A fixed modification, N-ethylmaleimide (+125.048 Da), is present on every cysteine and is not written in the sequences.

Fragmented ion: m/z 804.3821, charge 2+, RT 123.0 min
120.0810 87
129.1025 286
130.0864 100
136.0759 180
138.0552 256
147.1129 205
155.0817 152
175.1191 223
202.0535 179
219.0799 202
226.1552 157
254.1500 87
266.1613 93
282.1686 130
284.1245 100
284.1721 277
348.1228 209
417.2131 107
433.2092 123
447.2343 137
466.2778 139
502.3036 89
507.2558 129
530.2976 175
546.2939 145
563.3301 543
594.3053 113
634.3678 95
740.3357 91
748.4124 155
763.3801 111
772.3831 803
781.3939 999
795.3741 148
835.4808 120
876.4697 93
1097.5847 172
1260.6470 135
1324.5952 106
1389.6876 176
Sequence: AM[Oxidation]EYFDKIFYHK, probability 99%
Modified residues: oxidation on M2
Chemical formula: C77H106N16O20S
Error: +0.4 ppm
Backbone bonds with an ion: 8 of 11
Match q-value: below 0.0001
Protein match: Protein unc-13 homolog 4B (stac, Q9VBY8)
Residues: 568-579
Fragment annotation:
772.3831	p-CH4SO 2+
129.1025	y1-H2O
284.1721	y2
348.1228	b3
147.1129	y1
219.0799	b2
136.0759	imm(Y)
1389.6876	y10
1097.5847	y8
155.0817	b2-CH4SO
795.3741	p-H2O 2+
447.2343	y3
1260.6470	y9
835.4808	y6
594.3053	y4
1324.5952	b10
284.1245	b3-CH4SO
130.0864	y1-NH3
266.1613	y2-H2O
120.0810	imm(F)

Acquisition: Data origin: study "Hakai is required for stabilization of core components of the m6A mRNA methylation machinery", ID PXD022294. The sample under study is from Drosophila melanogaster. Conditions of this sample: strain: S2R+; material: cells; genotype: control knockdown (lacZ dsRNA). Protein digestion was performed with trypsin. Acquired on Q Exactive Plus with HCD.